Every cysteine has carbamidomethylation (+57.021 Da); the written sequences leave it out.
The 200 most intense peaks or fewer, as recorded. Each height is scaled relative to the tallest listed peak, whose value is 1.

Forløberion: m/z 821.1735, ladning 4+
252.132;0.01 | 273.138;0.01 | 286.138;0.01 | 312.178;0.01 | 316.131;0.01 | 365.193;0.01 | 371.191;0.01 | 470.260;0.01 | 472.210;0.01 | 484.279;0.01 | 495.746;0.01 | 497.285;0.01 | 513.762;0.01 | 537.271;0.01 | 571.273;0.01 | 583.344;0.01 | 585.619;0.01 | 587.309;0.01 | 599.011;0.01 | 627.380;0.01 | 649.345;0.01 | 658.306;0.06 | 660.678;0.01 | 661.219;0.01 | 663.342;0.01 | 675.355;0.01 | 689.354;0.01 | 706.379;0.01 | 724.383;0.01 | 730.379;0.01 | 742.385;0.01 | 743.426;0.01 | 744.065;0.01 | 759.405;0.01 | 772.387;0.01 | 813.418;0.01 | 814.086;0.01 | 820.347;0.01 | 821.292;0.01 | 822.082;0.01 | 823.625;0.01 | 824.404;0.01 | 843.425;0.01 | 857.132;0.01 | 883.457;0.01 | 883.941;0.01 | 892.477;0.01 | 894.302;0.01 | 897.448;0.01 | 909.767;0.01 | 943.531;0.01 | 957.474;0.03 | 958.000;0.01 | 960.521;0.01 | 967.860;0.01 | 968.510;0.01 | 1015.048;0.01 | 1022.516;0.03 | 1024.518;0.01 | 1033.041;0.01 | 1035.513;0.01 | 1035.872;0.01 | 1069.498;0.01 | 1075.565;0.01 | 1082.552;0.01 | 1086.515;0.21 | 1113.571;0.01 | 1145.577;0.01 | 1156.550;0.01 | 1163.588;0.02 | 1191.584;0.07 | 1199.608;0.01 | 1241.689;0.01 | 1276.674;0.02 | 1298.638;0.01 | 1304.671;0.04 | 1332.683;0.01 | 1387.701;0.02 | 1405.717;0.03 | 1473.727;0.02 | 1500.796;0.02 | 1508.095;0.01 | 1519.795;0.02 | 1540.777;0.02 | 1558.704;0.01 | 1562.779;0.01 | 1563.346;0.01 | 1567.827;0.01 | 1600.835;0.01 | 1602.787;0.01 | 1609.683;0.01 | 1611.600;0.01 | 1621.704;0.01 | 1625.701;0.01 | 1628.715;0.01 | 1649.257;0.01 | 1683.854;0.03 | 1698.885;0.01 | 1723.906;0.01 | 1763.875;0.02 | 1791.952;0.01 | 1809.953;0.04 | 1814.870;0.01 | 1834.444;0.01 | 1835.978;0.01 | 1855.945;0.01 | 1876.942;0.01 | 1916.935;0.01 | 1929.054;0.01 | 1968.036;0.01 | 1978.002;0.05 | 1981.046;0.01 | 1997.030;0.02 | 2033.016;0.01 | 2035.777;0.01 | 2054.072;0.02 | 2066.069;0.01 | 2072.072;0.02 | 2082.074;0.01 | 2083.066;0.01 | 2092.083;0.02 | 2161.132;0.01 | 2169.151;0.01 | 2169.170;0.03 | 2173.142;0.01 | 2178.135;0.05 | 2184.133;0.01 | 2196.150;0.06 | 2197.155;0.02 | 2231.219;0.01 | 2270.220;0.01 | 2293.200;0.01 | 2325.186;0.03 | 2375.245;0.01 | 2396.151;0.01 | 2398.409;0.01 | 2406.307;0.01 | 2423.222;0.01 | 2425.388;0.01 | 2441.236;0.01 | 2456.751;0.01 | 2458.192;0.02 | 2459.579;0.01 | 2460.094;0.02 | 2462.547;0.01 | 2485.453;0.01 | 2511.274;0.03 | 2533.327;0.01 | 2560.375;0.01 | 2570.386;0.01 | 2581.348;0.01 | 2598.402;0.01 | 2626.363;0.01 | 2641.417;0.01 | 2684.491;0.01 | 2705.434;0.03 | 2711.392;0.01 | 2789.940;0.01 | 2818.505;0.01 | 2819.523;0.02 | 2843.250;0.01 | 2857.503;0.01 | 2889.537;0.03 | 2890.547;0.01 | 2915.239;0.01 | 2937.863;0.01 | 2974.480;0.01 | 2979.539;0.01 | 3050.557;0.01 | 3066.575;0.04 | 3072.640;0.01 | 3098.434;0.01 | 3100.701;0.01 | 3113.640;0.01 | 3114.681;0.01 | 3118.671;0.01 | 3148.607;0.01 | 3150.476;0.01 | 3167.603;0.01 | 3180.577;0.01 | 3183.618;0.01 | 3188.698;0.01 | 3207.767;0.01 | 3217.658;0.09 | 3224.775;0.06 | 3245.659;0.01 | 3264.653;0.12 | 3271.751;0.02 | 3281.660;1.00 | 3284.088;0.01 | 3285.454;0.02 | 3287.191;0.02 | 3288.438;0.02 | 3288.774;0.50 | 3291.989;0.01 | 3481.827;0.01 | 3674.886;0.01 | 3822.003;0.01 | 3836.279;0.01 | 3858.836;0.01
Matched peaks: 286.138 = y4++, 312.178 = y2, 316.131 = internal PM[Oxidation]A, 472.210 = y3, 571.273 = y4, 658.306 = y5, 814.086 = b21+++, 957.474 = b9, 1022.516 = y9-CH4SO, 1033.041 = b18-H2O++, 1069.498 = y9-NH3, 1086.515 = y9, 1163.588 = a11, 1191.584 = b11, 1199.608 = y10, 1276.674 = a12, 1304.671 = b12, 1387.701 = b13-H2O, 1405.717 = b13, 1500.796 = b14-H2O, 1763.875 = y14, 1791.952 = b16-H2O, 1809.953 = b16, 1876.942 = y15, 1978.002 = y16, 2083.066 = b18, 2178.135 = b19-H2O, 2196.150 = b19, 2197.155 = b19 13C, 2293.200 = b20, 2325.186 = y19, 2423.222 = b21-NH3, 2511.274 = b22, 2560.375 = b23-CH4SO, 2711.392 = b24, 2979.539 = y25, 3066.575 = y26, 3167.603 = y27, 3281.660 = precursor
Top candidate: NTSSNRPLSPHLTIYKWSLPM[Oxidation]ALSVCHR [0.99]
Monoisotopic mass: 3280.6598 Da
Precursor mass error: +1.6 ppm
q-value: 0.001
From protein: Succinate dehydrogenase cytochrome b560 subunit, mitochondrial (Sdhc, Q9CZB0)
Order taken from the database: S4-S9, P10-H11, Y15-K16, W17-S18, H27-R28

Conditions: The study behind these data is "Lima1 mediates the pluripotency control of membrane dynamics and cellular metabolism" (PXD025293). The origin of the sample is Mus musculus. Proximity-biotinylated lysates (1 mg) digested with LysC/trypsin; biotinylated peptides enriched with anti-biotin antibody beads; C18 Stage tips; nanoElute C18 90 min gradient; timsTOF Pro positive mode PASEF. Protease for the digest: trypsin. Measured on timsTOF Pro. Multiply charged fragments may be listed at their singly charged m/z, since the data were charge-deconvoluted.